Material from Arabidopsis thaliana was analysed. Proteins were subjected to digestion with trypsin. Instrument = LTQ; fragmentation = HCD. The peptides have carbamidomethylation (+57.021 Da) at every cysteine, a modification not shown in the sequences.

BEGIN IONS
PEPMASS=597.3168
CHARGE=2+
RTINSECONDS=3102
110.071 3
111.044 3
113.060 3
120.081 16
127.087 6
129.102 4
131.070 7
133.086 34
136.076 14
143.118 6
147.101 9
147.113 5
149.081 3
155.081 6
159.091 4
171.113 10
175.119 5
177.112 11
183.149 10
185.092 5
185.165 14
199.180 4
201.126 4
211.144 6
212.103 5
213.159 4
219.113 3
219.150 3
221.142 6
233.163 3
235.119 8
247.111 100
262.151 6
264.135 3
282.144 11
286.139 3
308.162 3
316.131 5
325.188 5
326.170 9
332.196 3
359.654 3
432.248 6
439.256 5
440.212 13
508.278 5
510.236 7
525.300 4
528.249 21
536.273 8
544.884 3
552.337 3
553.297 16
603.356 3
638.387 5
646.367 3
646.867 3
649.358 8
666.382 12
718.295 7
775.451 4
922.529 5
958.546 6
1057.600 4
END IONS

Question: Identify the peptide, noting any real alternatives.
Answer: NPLDLLPPSPM (99%)

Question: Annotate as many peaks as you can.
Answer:
- y2, 247.11
- y5, 528.25
- b5, 553.30
- b4, 440.21
- b6, 666.38
- PPS internal, 282.14
- PLD internal, 326.17
- b5-NH3, 536.27
- b6-NH3, 649.36
- y5-H2O, 510.24
- PLDL internal, 439.26
- b2, 212.10
- b3, 325.19
- a6, 638.39
- y3-H2O, 316.13
- a5, 525.30
- PLDLL internal, 552.34
- PPS-H2O internal, 264.14
- b3-NH3, 308.16

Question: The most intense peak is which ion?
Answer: The signal at m/z 247.111 corresponds to y2, namely the last 2 residues (PM), charge 1+.